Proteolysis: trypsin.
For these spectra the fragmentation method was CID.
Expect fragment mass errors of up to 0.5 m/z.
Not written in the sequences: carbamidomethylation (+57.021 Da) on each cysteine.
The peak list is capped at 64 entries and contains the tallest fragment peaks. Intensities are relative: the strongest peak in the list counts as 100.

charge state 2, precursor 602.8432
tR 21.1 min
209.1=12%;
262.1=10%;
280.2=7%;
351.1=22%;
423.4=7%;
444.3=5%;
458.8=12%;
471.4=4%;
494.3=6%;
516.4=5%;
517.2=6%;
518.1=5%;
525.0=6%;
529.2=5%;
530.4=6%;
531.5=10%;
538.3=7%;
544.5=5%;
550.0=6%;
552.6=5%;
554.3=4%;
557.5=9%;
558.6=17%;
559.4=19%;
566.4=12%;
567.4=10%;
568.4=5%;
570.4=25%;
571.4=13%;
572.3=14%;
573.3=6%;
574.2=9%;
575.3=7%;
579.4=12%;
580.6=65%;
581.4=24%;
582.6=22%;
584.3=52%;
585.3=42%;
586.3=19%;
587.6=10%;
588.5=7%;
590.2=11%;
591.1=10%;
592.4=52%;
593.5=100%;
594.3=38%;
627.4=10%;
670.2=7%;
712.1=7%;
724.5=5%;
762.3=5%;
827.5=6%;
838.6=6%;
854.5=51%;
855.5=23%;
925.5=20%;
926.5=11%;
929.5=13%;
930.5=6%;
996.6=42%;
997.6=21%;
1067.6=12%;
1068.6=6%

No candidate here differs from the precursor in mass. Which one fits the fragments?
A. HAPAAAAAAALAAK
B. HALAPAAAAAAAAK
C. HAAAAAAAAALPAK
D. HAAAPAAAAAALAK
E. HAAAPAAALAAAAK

Answer: E

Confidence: 99%
Annotation: 593.5 = p-H2O 2+, 854.5 = y10, 996.6 = y12, 855.5 = y10 isotope, 351.1 = b4, 997.6 = y12 isotope, 925.5 = y11, 572.3 = b7-H2O, 209.1 = b2, 1067.6 = y13, 458.8 = b11 2+, 590.2 = b7, 926.5 = y11 isotope, 262.1 = b3-H2O, 280.2 = b3, 1068.6 = y13 isotope, 573.3 = b7-H2O isotope, 827.5 = b10-H2O